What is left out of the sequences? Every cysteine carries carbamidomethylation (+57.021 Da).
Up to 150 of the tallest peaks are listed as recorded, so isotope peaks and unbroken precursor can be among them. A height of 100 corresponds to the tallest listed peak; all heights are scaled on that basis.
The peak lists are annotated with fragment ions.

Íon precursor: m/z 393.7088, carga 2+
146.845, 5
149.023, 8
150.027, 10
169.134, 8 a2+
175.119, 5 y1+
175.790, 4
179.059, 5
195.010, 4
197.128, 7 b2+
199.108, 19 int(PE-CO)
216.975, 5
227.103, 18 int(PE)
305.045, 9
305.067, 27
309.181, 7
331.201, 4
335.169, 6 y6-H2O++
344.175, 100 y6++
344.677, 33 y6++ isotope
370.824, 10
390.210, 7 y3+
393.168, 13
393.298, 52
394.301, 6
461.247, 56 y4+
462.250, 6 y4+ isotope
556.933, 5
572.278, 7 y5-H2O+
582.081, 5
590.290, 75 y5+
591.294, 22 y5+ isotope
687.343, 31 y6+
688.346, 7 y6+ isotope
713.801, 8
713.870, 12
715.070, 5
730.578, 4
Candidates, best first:
- VPEATNR, firm
Modified residues: none
Chemical formula: C32H55N11O12
Calculated mass: 785.4032 Da
Precursor mass error: -0.2 ppm
Protein: Antithrombin-III (Serpinc1, P32261)
Species: Mus musculus

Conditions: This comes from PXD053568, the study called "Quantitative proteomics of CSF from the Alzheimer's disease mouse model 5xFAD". In terms of species, the sample is from Mus musculus. The study tests how amyloid pathology in the 5xFAD Alzheimer's disease mouse model changes the cerebrospinal fluid proteome, using an improved CSF collection method. CSF from 7-month-old 5xFAD mice and wild-type littermates (n = 5 each) was analysed by label-free LC-MS/MS with both data-dependent and data-independent acquisition. Conditions of this sample: material: cerebrospinal fluid. enzyme=trypsin. The mass spectrometer used was Q Exactive HF, with HCD as the fragmentation method.